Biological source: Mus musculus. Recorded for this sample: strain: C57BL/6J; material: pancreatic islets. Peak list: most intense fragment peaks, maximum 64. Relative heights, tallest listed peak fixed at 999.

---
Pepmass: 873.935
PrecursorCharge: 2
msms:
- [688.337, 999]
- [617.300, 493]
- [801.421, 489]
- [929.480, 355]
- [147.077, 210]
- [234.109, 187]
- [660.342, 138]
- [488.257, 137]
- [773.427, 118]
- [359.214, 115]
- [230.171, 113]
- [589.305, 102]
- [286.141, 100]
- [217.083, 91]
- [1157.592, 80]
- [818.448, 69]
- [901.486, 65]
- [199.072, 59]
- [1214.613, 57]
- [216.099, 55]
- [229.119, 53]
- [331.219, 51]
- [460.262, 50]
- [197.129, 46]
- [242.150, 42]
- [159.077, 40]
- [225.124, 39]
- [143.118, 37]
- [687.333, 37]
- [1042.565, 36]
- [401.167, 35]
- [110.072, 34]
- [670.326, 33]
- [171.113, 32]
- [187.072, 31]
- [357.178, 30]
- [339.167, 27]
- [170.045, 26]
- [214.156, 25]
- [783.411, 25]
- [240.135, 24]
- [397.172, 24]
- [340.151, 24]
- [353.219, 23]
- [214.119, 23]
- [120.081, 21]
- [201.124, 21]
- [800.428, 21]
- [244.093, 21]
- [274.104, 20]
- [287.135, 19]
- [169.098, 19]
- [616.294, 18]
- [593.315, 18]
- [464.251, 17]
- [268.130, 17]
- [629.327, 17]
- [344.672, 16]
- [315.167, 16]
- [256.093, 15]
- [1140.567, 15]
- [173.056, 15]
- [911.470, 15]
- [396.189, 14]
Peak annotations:
359.214 → b1 +[TMT6plex]-E
488.257 → b2 +Q[Deamidated]
617.300 → b3 +E
287.135 → y2-NH3
331.219 → a1
460.262 → a2
589.305 → a3
230.171 → tag ion
Interpretation: [TMT6plex]-EQ[Deamidated]ERREQEQER (likely); or [TMT6plex]-EQERREQEQ[Deamidated]ER (unlikely)
Same sequence; the site is what is uncertain.
Protein: Inner centromere protein (Incenp, Q9WU62)
Position in protein: 688-698
Protein's organism: Mus musculus
Neutral mass: 1745.855 Da